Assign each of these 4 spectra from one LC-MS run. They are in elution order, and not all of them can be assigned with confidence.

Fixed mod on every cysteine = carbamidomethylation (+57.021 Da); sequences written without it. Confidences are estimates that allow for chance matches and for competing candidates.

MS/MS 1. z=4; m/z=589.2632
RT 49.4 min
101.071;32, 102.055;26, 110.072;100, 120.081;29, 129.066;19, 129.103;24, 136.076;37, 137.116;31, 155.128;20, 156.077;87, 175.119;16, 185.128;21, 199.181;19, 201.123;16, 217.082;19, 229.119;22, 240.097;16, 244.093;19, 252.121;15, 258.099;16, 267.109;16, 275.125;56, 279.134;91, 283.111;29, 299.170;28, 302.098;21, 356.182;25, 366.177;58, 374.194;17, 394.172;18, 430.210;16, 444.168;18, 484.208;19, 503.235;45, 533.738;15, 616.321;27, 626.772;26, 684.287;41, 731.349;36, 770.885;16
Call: HHVELDQQN(deam)GEVDGHTICQH
Assignment confidence: near certain, 98%
Elemental formula: C96H144N32O36S | Calculated monoisotopic mass: 2353.0142 Da | Precursor mass error: +4.0 ppm
Marked peaks:
immonium Q 101.071
immonium E 102.055
immonium H 110.072
y(1) 156.077
int. VE-CO 201.123
int. VE 229.119
int. DQ 244.093
b(4)++ 252.121
y(2)-NH3 267.109
b(2) 275.125
int. N(deam)GE 302.098
b(3)-H2O 356.182
b(6)++ 366.177
b(3) 374.194
b(7)++ 430.210
y(3) 444.168
y(8)++ 484.208
b(4) 503.235
y(9)++ 533.738
b(5) 616.321
y(11)++ 626.772
y(12)++ 684.287
b(6) 731.349

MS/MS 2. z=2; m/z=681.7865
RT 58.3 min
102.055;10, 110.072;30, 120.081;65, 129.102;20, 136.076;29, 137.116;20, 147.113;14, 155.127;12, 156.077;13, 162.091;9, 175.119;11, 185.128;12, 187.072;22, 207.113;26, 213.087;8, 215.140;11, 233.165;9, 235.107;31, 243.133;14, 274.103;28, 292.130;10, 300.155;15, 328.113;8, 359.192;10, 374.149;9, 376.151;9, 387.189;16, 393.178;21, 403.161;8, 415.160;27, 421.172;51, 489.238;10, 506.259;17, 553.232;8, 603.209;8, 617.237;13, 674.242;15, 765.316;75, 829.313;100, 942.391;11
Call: FSGEIPDDQM(ox)AH
Assignment confidence: near certain, 99%
Elemental formula: C57H83N15O22S | Calculated monoisotopic mass: 1361.5558 Da | Precursor mass error: +2.0 ppm
Marked peaks:
immonium E 102.055
immonium H 110.072
immonium F 120.081
y(1) 156.077
int. GE 187.072
a(2) 207.113
int. PD 213.087
int. EI-CO 215.140
b(2) 235.107
int. EI 243.133
int. SGE 274.103
b(3) 292.130
int. GEI 300.155
int. PDD 328.113
y(3) 374.149
int. SGEI 387.189
a(4) 393.178
b(4)-H2O 403.161
y(7)++ 415.160
b(4) 421.172
y(5)-CH4SO 553.232
int. PDDQM(ox) 603.209
y(5) 617.237
int. PDDQM(ox)A 674.242
y(7)-CH4SO 765.316
y(7) 829.313
y(8) 942.391

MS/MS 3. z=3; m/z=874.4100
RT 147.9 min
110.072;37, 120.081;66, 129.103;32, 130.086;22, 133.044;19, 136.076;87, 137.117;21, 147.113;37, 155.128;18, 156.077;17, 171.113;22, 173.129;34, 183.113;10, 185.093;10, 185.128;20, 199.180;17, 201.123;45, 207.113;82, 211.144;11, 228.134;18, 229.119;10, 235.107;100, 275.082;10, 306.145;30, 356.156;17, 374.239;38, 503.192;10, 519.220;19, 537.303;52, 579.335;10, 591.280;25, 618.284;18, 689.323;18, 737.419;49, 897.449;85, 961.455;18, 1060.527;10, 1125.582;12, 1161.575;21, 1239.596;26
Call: AYAPSGNYVACGGLDNICSIYNLK selected as M+1
Assignment confidence: toss-up, 60%
Next best: AYAPSGN(deam)YVACGGLDNICSIYNLK (long shot, 30%)
Marked peaks (first sequence):
y(1)-H2O 129.103
y(1)-NH3 130.086
immonium C(cam) 133.044
immonium Y 136.076
y(1) 147.113
int. VA 171.113
int. SI-CO 173.129
int. SI-H2O 183.113
int. PS 185.093
int. SI 201.123
a(2) 207.113
int. NI 228.134
int. LD 229.119
b(2) 235.107
int. CGG 275.082
b(3) 306.145
int. PSGN 356.156
y(3) 374.239
int. DNIC 503.192
int. PSGNY 519.220
y(4) 537.303
int. PSGNYV 618.284
y(6) 737.419
y(7) 897.449
y(10) 1239.596

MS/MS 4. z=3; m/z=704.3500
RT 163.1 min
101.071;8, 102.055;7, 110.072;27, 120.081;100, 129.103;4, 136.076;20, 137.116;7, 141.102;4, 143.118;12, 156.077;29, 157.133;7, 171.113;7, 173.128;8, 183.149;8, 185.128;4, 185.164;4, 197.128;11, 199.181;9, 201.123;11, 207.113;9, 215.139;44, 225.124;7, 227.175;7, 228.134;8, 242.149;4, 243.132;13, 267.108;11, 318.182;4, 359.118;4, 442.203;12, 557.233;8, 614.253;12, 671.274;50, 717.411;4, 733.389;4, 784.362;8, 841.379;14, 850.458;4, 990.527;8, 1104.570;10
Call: ELFSPLHALNFGIGGDGTQH selected as M+1
Assignment confidence: very likely, 85%
Next best: something else (long shot, 15%)
Elemental formula: C95H140N26O29 | Calculated monoisotopic mass: 2109.0280 Da
Marked peaks:
immonium Q 101.071
a(1) 102.055
immonium H 110.072
immonium F 120.081
int. GI-CO 143.118
y(1) 156.077
int. AL-CO 157.133
int. GI 171.113
int. AL 185.128
a(2) 215.139
b(2)-H2O 225.124
int. LN 228.134
b(2) 243.132
y(2)-NH3 267.108
int. FGI 318.182
y(4) 442.203
y(5) 557.233
y(6) 614.253
y(7) 671.274
y(8) 784.362
y(9) 841.379

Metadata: The analysed material came from Homo sapiens. Sample conditions: material: formalin-fixed paraffin-embedded tumor tissue; clinical group: diffuse large B-cell lymphoma; mixed: patient tumor and super-SILAC cell line standard; extract: tryptic peptides, strong anion exchange fractionation. Peptide fragmentation: HCD.